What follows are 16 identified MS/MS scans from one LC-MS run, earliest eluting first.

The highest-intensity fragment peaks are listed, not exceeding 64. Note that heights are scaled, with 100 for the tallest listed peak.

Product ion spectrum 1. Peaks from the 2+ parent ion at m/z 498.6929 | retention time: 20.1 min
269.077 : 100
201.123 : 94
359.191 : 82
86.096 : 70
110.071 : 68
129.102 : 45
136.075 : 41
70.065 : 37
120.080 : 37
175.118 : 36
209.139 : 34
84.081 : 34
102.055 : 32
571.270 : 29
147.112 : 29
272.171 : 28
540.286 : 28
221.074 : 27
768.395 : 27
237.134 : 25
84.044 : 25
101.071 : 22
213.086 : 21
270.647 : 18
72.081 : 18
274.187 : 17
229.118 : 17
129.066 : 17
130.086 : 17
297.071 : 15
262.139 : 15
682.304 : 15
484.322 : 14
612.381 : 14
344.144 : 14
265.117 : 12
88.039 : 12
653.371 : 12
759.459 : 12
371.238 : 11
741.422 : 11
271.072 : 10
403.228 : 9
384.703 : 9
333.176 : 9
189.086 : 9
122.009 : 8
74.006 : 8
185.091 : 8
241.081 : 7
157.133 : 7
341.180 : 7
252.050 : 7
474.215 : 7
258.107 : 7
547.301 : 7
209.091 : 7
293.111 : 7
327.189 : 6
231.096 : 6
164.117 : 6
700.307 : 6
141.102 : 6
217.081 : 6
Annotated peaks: imm P at 70.065, imm E-H2O at 84.044, imm K-NH3 at 84.081, imm D at 88.039, imm E at 102.055, imm F at 120.080, a1+ at 122.009, y1-H2O+ at 129.102, y1-NH3+ at 130.086, y1+ at 147.112, y2+ at 262.139, a2+ at 269.077, b2+ at 297.071, y3-H2O+ at 341.180, y3+ at 359.191, y4+ at 474.215, y5+ at 571.270, y6-H2O+ at 682.304, y6+ at 700.307
Best match: C[+45.9877]FEPDPDK (good)
Apparently also in the isolation window: DIDIHEVR (2+), giving y1+ at 175.118, b2+ at 229.118, y2+ at 274.187, b3+ at 344.144, y3+ at 403.228, y4+ at 540.286, y5+ at 653.371, y6+ at 768.395

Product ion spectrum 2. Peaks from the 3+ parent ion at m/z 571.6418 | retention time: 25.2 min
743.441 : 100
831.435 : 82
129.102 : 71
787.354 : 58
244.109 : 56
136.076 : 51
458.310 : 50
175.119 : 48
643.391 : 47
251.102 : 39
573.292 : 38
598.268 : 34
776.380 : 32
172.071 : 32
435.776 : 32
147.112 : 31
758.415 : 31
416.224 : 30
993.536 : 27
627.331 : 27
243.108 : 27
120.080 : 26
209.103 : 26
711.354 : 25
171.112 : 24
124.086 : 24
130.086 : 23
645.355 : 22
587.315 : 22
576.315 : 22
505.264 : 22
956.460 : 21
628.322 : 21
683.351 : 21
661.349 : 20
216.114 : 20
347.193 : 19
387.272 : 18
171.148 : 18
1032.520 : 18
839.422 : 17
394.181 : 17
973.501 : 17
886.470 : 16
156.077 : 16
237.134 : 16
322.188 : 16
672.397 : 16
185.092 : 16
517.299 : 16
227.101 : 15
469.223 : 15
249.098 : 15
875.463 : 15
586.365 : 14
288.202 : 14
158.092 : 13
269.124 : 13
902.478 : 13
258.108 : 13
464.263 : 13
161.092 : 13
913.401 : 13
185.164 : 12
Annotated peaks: imm Y at 136.076, y1-NH3+ at 158.092, a2+ at 171.148, y1+ at 175.119, y2+ at 288.202, y3+ at 387.272, y4+ at 458.310, b4+ at 464.263, y5+ at 586.365, b5+ at 627.331, y6+ at 643.391, y7+ at 758.415, y8+ at 886.470, y9+ at 973.501
Best match: VVQHYISQDGQAVIR (firm)
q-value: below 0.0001

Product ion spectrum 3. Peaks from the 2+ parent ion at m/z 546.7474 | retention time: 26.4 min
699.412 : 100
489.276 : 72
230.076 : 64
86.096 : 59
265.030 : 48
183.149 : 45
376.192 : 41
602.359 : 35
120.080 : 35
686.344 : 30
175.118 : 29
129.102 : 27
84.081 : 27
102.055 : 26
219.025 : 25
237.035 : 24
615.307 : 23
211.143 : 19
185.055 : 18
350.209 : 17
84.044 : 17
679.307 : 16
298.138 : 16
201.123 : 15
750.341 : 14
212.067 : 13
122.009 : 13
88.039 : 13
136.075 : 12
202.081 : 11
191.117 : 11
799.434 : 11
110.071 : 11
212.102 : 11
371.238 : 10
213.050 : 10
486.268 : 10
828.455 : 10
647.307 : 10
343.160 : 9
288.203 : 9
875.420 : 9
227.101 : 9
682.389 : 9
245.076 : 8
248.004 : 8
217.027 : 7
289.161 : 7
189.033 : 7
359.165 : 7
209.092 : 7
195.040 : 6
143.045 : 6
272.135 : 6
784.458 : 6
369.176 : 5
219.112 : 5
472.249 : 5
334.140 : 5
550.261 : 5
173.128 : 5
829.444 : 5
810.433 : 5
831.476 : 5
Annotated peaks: imm E-H2O at 84.044, imm L/I at 86.096, imm D at 88.039, imm E at 102.055, a1+ at 122.009, internal LS-CO at 173.128, y1+ at 175.118, internal PI-CO at 183.149, internal LS at 201.123, internal SN at 202.081, internal EP-H2O at 209.092, internal PI at 211.143, internal EP at 227.101, a2+ at 237.035, internal DE at 245.076, b2+ at 265.030, y2-NH3+ at 272.135, y2+ at 289.161, y6++ at 350.209, y3-NH3+ at 359.165, y3+ at 376.192, y8++ at 472.249, y4+ at 489.276, y5+ at 602.359, y6-NH3+ at 682.389, y6+ at 699.412, y7+ at 828.455
Best match: C[+45.9877]DEPILSNR (good)
Apparently also in the isolation window: DNLAEDIM[Oxidation]R (2+), giving b2+ at 230.076, b3+ at 343.160, y4+ at 550.261, y5+ at 679.307, y6+ at 750.341

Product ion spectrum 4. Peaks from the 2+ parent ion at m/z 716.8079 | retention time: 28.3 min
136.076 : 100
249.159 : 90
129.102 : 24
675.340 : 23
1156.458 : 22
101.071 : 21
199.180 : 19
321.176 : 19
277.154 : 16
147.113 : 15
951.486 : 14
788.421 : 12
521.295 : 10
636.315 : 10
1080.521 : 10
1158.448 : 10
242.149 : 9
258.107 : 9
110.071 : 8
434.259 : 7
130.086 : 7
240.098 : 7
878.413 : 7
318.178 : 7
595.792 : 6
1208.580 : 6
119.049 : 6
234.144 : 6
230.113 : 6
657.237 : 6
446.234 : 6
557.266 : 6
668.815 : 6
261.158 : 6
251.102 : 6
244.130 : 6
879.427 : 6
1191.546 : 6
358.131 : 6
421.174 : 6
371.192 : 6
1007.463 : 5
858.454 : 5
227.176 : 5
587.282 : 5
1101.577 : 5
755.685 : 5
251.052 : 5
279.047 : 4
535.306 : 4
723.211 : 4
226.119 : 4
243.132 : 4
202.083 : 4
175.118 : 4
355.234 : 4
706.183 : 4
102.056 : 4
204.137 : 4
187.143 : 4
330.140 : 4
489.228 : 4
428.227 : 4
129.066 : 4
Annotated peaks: imm Q at 101.071, imm E at 102.056, y1-H2O+ at 129.102, y1-NH3+ at 130.086, imm Y at 136.076, y1+ at 147.113, y2+ at 234.144, a2+ at 249.159, internal C[+45.9877]E-CO at 251.052, b2+ at 277.154, internal C[+45.9877]E at 279.047, y3+ at 321.176, y4+ at 434.259, y5+ at 521.295, y6+ at 636.315, y8+ at 878.413, y9+ at 1007.463, y10+ at 1156.458
Best match: YIC[+45.9877]ENQDSISSK (good)

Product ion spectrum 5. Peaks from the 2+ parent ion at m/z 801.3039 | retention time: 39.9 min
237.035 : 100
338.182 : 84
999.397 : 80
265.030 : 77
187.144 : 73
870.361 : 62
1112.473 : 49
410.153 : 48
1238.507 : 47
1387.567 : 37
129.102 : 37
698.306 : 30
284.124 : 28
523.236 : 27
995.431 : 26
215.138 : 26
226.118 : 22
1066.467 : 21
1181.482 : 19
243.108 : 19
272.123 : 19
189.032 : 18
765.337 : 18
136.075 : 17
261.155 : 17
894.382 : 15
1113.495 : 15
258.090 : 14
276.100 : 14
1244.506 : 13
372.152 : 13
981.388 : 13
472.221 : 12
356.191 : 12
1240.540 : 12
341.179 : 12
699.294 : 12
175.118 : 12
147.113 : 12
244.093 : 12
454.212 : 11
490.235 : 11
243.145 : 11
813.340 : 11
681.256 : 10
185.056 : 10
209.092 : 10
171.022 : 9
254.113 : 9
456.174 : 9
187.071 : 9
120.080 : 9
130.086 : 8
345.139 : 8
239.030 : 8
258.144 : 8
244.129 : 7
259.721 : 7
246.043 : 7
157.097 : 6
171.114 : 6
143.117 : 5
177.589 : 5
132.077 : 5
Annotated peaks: y1-H2O+ at 129.102, y1-NH3+ at 130.086, y1+ at 147.113, a2+ at 237.035, y2-H2O+ at 243.145, internal GDA at 244.093, y2-NH3+ at 244.129, y2+ at 261.155, b2+ at 265.030, internal VGD at 272.123, internal TEN at 345.139, internal NQI at 356.191, internal ENQ at 372.152, y3+ at 410.153, y4+ at 523.236, y6+ at 765.337, y7+ at 894.382, y8+ at 995.431, y9+ at 1066.467, y10+ at 1181.482, y11+ at 1238.507
Best match: DC[+45.9877]VGDATENQIC[+45.9877]NK (good)

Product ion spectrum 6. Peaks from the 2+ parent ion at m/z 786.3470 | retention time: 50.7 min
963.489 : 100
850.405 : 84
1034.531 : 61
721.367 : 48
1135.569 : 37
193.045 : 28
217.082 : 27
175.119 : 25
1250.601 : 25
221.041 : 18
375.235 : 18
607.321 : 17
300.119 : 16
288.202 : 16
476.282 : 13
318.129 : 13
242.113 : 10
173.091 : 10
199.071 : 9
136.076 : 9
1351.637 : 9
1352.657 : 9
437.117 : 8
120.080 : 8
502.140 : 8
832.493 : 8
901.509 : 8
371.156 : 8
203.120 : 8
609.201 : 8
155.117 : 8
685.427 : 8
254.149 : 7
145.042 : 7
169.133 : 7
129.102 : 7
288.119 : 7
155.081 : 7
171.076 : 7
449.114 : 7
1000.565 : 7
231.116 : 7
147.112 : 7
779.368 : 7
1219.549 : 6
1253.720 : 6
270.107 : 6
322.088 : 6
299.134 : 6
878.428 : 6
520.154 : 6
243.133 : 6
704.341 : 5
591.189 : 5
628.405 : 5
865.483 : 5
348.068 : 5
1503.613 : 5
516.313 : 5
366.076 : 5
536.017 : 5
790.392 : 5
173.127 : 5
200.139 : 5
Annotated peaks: internal TA-H2O at 155.081, internal TA at 173.091, y1+ at 175.119, a2+ at 193.045, internal TD-H2O at 199.071, internal TD at 217.082, b2+ at 221.041, internal LE at 243.133, internal DTA-H2O at 270.107, internal DTA at 288.119, y2+ at 288.202, internal TDT-H2O at 300.119, internal TDT at 318.129, b3+ at 322.088, internal C[+45.9877]TD-H2O at 348.068, internal C[+45.9877]TD at 366.076, y3+ at 375.235, b4+ at 437.117, y4+ at 476.282, b5-H2O+ at 520.154, b6-H2O+ at 591.189, y5+ at 607.321, b6+ at 609.201, y6-NH3+ at 704.341, y6+ at 721.367, y7+ at 850.405, y8+ at 963.489, y9+ at 1034.531, y10+ at 1135.569, y11+ at 1250.601, y12+ at 1351.637
Best match: AC[+45.9877]TDTALENMTSLR (good)

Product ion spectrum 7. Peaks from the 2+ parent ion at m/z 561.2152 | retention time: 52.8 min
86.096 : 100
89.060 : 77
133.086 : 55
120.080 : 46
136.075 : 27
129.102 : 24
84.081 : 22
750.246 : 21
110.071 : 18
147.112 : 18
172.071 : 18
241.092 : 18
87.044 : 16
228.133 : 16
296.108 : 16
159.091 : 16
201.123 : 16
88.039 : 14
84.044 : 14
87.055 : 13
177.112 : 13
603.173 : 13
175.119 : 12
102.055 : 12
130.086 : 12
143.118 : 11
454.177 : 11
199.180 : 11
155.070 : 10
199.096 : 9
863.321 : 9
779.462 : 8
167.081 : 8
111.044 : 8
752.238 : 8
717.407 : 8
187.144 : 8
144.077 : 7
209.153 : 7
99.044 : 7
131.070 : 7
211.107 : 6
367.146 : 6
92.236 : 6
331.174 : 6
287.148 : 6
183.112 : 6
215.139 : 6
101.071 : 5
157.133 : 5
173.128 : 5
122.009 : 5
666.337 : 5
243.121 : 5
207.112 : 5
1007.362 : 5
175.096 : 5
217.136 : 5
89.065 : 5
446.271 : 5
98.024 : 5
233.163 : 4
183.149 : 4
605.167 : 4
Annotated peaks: imm K-NH3 at 84.081, imm L/I at 86.096, a1+ at 87.055, imm F at 120.080, y1-H2O+ at 129.102, y1-NH3+ at 130.086, a2+ at 144.077, y1+ at 147.112, b2+ at 172.071, b3-H2O+ at 241.092, y2+ at 296.108, y3+ at 367.146, y4+ at 454.177, y5+ at 603.173, y6+ at 750.246, y7+ at 863.321
Best match: NGSLFC[+45.9877]SAC[+45.9877]K (good)

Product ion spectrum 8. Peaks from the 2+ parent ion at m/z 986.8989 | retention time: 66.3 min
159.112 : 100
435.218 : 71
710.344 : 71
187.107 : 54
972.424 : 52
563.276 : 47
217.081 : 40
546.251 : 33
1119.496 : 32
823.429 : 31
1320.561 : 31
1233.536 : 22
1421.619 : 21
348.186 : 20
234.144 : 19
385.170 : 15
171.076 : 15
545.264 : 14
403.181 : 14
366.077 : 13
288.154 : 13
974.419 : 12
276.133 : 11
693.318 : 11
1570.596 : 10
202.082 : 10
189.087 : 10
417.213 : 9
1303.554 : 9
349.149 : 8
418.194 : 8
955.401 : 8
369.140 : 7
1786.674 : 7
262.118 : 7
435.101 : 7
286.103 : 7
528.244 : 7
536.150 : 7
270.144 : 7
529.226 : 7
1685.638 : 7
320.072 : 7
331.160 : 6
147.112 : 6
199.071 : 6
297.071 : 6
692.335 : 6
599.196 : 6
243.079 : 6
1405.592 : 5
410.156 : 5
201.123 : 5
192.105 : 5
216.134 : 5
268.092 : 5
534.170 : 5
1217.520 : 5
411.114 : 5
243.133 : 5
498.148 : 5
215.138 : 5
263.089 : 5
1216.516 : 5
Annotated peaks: y1+ at 147.112, a2+ at 159.112, internal TS-H2O at 171.076, b2+ at 187.107, internal TS at 189.087, internal TD-H2O at 199.071, internal VT at 201.123, internal SN at 202.082, y2-H2O+ at 216.134, internal TD at 217.081, y2+ at 234.144, internal NF at 262.118, internal C[+45.9877]L at 263.089, b3-H2O+ at 270.144, internal FQ at 276.133, b3+ at 288.154, internal FC[+45.9877] at 297.071, y3-NH3+ at 331.160, y3+ at 348.186, internal SNF at 349.149, internal TDC[+45.9877] at 366.077, b4-H2O+ at 385.170, b4+ at 403.181, internal FC[+45.9877]L at 410.156, internal NFC[+45.9877] at 411.114, y4-NH3+ at 418.194, y4+ at 435.218, internal SNFC[+45.9877] at 498.148, b5-H2O+ at 534.170, y5-H2O+ at 545.264, y5-NH3+ at 546.251, y5+ at 563.276, y6-H2O+ at 692.335, y6-NH3+ at 693.318, y6+ at 710.344, y7+ at 823.429, y8-NH3+ at 955.401, y8+ at 972.424, y9+ at 1119.496, y10-NH3+ at 1216.516, y10-NH3+ iso1 at 1217.520, y10+ at 1233.536, y11+ at 1320.561, y12+ at 1421.619, y13+ at 1570.596, y14+ at 1685.638, y15+ at 1786.674
Best match: SVTDC[+45.9877]TSNFC[+45.9877]LFQSNSK (good)

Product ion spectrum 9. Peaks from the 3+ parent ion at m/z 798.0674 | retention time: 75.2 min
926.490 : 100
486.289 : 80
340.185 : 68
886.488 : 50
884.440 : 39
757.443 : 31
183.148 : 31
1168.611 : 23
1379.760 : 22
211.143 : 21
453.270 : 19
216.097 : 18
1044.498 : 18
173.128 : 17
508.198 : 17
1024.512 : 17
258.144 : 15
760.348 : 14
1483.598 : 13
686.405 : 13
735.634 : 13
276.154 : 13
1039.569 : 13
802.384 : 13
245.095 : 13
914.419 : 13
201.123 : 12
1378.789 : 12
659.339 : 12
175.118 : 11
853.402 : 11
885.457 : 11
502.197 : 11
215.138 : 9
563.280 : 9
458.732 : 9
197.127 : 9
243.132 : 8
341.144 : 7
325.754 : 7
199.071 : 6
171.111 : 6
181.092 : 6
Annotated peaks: a2+ at 173.128, b2+ at 201.123, y2-H2O+ at 258.144, y2+ at 276.154, internal PLE at 340.185, internal LPLE at 453.270, y4+ at 486.289, internal PM[+15.9949]QE at 502.197, y6+ at 686.405, y7+ at 757.443, y8+ at 886.488, b9+ at 1044.498
Best match: LSLPM[+15.9949]QETQLC[+45.9877]SIEASLPLEK (good)

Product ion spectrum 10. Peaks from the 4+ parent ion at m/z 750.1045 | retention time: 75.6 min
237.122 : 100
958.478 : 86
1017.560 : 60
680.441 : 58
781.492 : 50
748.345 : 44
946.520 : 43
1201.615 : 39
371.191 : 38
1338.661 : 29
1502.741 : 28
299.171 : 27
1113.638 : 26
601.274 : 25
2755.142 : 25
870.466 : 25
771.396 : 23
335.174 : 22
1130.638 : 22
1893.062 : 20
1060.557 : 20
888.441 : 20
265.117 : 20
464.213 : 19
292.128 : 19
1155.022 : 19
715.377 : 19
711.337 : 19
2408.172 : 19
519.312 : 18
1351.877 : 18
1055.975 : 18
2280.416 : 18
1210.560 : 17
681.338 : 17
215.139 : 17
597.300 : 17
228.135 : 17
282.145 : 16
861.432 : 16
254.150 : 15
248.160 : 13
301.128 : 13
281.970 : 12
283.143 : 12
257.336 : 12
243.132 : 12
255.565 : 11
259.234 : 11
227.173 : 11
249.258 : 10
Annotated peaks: a2+ at 237.122, internal GVP at 254.150, b2+ at 265.117, internal QGL at 299.171, y3+ at 335.174, y4+ at 464.213, y5+ at 601.274, internal PIFHEG at 681.338, y6+ at 748.345, y7+ at 861.432, y8+ at 958.478, y11+ at 1201.615, y12+ at 1338.661
Best match: TYQGLQSLEEVC[+45.9877]VYHSGVPIFHEGMK (good)

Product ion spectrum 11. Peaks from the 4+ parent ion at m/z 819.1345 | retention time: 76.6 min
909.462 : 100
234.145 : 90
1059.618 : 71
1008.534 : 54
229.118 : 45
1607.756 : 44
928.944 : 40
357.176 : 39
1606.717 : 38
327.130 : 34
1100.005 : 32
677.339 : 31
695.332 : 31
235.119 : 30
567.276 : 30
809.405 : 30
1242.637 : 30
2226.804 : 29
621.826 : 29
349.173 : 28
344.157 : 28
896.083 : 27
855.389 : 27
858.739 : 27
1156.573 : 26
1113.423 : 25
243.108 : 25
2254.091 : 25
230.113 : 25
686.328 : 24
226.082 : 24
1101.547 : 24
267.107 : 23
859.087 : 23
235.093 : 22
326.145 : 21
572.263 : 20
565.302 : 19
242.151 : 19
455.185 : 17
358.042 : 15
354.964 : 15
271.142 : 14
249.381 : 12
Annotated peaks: b2+ at 229.118, internal TQ at 230.113, y2+ at 234.145, internal PH at 235.119, internal IQ at 242.151, internal QN at 243.108, internal EH at 267.107, internal QNT-H2O at 326.145, internal QNT at 344.157, y3+ at 349.173, b3+ at 357.176, y5+ at 567.276, b5+ at 572.263, y11++ at 621.826, y6+ at 695.332, y23+++ at 858.739, y8+ at 909.462, y17++ at 928.944, y9+ at 1008.534, y20++ at 1100.005, y21++ at 1156.573, y11+ at 1242.637, y15+ at 1606.717
Best match: DIQNTQC[+45.9877]LLNVEHLSAGC[+45.9877]PHVTLQFADSK (good)

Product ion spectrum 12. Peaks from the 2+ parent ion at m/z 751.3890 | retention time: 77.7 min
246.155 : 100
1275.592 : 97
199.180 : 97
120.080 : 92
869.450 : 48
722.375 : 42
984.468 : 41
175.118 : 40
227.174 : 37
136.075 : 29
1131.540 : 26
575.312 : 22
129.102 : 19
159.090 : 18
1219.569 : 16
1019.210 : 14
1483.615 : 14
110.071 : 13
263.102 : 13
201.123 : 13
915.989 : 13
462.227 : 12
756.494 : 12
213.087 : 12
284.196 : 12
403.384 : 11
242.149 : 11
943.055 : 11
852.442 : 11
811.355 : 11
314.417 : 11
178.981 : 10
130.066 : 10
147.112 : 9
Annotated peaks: imm F at 120.080, y1+ at 175.118, a2+ at 199.180, b2+ at 227.174, y2+ at 246.155, internal FD at 263.102, b3+ at 284.196, y4+ at 462.227, y5+ at 575.312, y6+ at 722.375, y7+ at 869.450, y8+ at 984.468, y9+ at 1131.540, y11+ at 1275.592
Best match: LLGSFDFFLTDAR (firm)
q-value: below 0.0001

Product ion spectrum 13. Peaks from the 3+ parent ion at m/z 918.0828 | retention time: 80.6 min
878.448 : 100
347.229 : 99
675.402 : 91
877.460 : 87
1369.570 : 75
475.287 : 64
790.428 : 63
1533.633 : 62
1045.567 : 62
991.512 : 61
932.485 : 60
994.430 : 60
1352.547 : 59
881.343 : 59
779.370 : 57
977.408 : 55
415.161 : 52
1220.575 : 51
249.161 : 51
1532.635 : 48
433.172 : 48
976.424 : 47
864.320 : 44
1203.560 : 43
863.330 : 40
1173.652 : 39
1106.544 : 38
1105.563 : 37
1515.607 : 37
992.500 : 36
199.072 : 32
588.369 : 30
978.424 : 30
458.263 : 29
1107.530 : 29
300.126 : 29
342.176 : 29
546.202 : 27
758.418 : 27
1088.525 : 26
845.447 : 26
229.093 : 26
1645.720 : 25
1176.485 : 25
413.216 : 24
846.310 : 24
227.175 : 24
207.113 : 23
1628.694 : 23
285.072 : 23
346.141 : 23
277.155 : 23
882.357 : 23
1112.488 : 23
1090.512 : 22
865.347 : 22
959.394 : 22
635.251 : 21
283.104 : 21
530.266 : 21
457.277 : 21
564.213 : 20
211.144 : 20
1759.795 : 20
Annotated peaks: b2-H2O+ at 199.072, internal II at 227.175, internal NN at 229.093, internal LY-CO at 249.161, internal LY at 277.155, internal NNI at 342.176, b3-H2O+ at 346.141, y3+ at 347.229, internal ANNI at 413.216, b4-H2O+ at 433.172, y4-H2O+ at 457.277, y4-NH3+ at 458.263, y4+ at 475.287, b5-H2O+ at 564.213, y5+ at 588.369, b6-H2O+ at 635.251, y6+ at 675.402, y7+ at 790.428, b8-H2O+ at 863.330, b8-NH3+ at 864.320, y8+ at 877.460, b8+ at 881.343, b9-H2O+ at 976.424, b9-NH3+ at 977.408, y9+ at 991.512, b9+ at 994.430, y10-NH3+ at 1088.525, b11-NH3+ at 1203.560, y12-NH3+ at 1352.547, y12+ at 1369.570, y14-NH3+ at 1628.694, y14+ at 1645.720
Best match: ESFSMANNIILYC[+45.9877]DNNSDSLQSLK (good)

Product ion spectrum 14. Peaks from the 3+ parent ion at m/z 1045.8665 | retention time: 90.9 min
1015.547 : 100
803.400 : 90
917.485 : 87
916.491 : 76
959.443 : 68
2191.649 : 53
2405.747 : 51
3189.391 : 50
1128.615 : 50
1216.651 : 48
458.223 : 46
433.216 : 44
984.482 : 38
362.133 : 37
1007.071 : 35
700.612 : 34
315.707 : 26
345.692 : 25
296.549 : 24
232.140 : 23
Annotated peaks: y2+ at 232.140, y4+ at 433.216, b5+ at 458.223, y7+ at 803.400, y8+ at 916.491, y9+ at 1015.547
Best match: VGETAPPNAYTVTDLVEYSIVIEQLSNGR (good)
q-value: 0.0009

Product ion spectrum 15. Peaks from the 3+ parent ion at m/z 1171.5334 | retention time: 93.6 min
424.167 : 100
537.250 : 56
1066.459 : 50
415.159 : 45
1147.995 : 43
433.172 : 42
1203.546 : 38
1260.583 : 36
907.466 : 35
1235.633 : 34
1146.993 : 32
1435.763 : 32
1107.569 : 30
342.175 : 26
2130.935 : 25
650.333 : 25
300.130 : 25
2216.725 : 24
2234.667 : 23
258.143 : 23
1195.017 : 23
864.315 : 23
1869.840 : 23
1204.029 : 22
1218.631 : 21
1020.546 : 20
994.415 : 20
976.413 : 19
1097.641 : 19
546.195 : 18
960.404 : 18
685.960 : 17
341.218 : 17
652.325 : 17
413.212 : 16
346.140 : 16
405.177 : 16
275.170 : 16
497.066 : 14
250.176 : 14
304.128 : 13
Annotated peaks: y2-NH3+ at 258.143, y2+ at 275.170, internal ANN at 300.130, internal NII at 341.218, internal NNI at 342.175, b3-H2O+ at 346.140, internal ANNI at 413.212, y3+ at 424.167, b4-H2O+ at 433.172, y4+ at 537.250, y5+ at 650.333, b8-NH3+ at 864.315, y7+ at 907.466, b9-H2O+ at 976.413, b9+ at 994.415, y8+ at 1020.546, y9+ at 1107.569, y19++ at 1146.993, y20-NH3++ at 1195.017, y20++ at 1203.546, y10-NH3+ at 1218.631, y10+ at 1235.633, y12+ at 1435.763
Best match: ESFSMANNIILYC[+45.9877]DNNSDSLQSLKEIIC[+45.9877]QK (good)

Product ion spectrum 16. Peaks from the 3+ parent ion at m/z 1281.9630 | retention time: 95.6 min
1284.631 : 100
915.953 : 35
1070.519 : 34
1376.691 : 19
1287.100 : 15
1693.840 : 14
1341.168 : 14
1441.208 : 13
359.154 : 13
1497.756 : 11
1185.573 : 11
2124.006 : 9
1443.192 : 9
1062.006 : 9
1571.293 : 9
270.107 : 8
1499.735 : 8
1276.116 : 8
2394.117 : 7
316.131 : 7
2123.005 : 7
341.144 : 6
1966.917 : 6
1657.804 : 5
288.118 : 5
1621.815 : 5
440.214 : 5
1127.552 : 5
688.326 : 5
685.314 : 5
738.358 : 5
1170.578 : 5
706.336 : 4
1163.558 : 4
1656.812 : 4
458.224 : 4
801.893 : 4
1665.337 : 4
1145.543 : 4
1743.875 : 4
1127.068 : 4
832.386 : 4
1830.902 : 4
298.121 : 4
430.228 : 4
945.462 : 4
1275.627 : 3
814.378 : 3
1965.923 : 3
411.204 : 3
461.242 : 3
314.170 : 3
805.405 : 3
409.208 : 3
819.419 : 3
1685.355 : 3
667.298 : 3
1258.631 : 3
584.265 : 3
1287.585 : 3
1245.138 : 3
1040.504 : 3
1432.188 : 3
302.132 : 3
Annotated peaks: b3-H2O+ at 270.107, b3+ at 288.118, internal PMS-H2O at 298.121, internal TEA at 302.132, internal LEA at 314.170, internal PMS at 316.131, b4-H2O+ at 341.144, b4+ at 359.154, internal PPDV at 409.208, a5+ at 430.228, b5-H2O+ at 440.214, b5+ at 458.224, internal FLEA at 461.242, b7-H2O+ at 584.265, b8-H2O+ at 685.314, y12++ at 801.893, b9-H2O+ at 832.386, y14++ at 915.953, b10-H2O+ at 945.462, y17-NH3++ at 1062.006, y17++ at 1070.519, y18++ at 1127.068, b12-H2O+ at 1145.543, b12+ at 1163.558, y19++ at 1170.578, y9+ at 1185.573, b13-H2O+ at 1258.631, y21-H2O++ at 1275.627, y21-NH3++ at 1276.116, y21++ at 1284.631, y22++ at 1341.168, y23++ at 1376.691, y24-H2O++ at 1432.188, y24++ at 1441.208, b27-H2O++ at 1443.192, y25++ at 1497.756, b28-H2O++ at 1499.735, y26++ at 1571.293, y27++ at 1621.815, y28-NH3++ at 1656.812, y28++ at 1665.337, y29-NH3++ at 1685.355, y29++ at 1693.840, y14+ at 1830.902, y17-NH3+ at 2123.005, y17-NH3+ iso1 at 2124.006
Best match: GTEAVGSTFLEAIPMSLPPDVEFNRPFLC[+45.9877]ILYDR (good)

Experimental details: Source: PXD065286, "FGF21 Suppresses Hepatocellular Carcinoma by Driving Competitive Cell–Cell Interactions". Derived from Canis lupus familiaris. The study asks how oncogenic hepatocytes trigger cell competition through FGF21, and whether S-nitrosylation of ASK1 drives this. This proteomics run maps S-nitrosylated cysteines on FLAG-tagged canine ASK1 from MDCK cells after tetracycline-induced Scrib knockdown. Conditions of this sample: strain: MDCK; material: cells; genotype: FLAG-tagged ASK1 stable expression with tetracycline-inducible Scrib shRNA; extract: biotin switch, anti-FLAG immunoprecipitation of ASK1, trypsin digest. Enzyme: trypsin. MS/MS acquired on Q Exactive.